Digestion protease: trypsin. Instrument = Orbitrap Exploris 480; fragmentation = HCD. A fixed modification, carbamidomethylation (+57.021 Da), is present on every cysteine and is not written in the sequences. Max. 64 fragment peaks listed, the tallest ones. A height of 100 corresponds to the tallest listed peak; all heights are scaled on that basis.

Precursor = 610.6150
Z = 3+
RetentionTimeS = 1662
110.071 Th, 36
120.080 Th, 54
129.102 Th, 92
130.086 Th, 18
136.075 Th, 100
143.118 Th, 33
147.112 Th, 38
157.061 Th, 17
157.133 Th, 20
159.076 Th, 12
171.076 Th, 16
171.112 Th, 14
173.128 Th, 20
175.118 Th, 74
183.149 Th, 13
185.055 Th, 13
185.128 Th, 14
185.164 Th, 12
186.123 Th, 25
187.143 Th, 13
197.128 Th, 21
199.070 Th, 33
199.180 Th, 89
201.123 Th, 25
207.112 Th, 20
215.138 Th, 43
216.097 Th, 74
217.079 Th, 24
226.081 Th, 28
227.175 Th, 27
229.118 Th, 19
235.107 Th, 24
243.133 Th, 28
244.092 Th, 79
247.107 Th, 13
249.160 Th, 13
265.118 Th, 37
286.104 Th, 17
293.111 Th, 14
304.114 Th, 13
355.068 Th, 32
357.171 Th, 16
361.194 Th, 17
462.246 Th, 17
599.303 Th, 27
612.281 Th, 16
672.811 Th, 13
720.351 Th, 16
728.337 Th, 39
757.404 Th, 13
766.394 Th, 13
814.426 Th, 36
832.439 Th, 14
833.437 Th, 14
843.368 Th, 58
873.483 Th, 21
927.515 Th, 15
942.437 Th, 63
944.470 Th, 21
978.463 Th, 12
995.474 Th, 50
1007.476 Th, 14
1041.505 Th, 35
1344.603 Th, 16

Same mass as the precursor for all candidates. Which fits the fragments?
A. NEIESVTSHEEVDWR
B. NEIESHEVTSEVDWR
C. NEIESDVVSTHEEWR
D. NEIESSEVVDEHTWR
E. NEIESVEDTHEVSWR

It is D, NEIESSEVVDEHTWR.

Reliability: high
Explained peaks: 244.092 (b2), 216.097 (a2), 175.118 (y1), 942.437 (y7), 843.368 (y6), 728.337 (y5), 110.071 (immonium H), 1041.505 (y8), 226.081 (b2-H2O), 599.303 (y4), 286.104 (internal ESS-H2O), 462.246 (y3), 361.194 (y2), 1344.603 (y11), 357.171 (b3), 672.811 (y11 2+), 304.114 (internal ESS)